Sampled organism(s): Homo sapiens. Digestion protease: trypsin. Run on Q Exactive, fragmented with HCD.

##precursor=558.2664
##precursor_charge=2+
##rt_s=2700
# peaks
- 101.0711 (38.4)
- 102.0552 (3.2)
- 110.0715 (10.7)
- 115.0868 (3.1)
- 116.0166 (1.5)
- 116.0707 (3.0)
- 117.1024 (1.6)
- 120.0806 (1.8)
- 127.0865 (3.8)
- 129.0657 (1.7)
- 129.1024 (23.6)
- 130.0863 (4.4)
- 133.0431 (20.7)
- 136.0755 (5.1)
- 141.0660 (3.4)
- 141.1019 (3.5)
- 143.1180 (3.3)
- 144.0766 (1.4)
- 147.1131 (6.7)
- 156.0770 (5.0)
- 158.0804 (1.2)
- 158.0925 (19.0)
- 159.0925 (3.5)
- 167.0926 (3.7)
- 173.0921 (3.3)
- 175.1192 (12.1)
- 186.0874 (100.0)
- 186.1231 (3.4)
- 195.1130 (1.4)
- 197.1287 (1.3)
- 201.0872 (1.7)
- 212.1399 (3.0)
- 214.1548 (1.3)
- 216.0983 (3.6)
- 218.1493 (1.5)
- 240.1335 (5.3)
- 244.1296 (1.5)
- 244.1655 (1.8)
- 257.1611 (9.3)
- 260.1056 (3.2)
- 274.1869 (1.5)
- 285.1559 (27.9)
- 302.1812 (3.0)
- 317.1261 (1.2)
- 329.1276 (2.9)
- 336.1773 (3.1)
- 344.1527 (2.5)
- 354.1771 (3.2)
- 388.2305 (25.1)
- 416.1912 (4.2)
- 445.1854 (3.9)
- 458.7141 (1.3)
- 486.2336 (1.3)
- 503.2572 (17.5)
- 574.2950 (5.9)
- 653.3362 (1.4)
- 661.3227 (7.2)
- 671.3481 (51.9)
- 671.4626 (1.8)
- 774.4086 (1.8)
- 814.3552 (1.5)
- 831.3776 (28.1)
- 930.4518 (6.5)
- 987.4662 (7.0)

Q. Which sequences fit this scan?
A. (+57.02)-AGVC(+57.02)PADNVR - 90%

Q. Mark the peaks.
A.
ion	m/z
y1	175.1192
y2	274.1869
y3	388.2305
y4	503.2572
y5	574.2950
y6	671.3481
y6^2+	336.1773
y7	831.3776
y7^2+	416.1912
y8	930.4518
y9	987.4662
b1	129.0657
b2	186.0874
b3	285.1559
b4	445.1854
y4-NH3	486.2336
y6-H2O	653.3362
y7-NH3	814.3552
a1	101.0711
a2	158.0925
a3	257.1611
int. VC(+57.02)	260.1056
int. GVC(+57.02)	317.1261
int. C(+57.02)PA	329.1276
imm C(cam)	133.0431

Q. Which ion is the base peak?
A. The signal at m/z 186.0874 corresponds to b2, namely the first 2 residues (AG), charge 1+.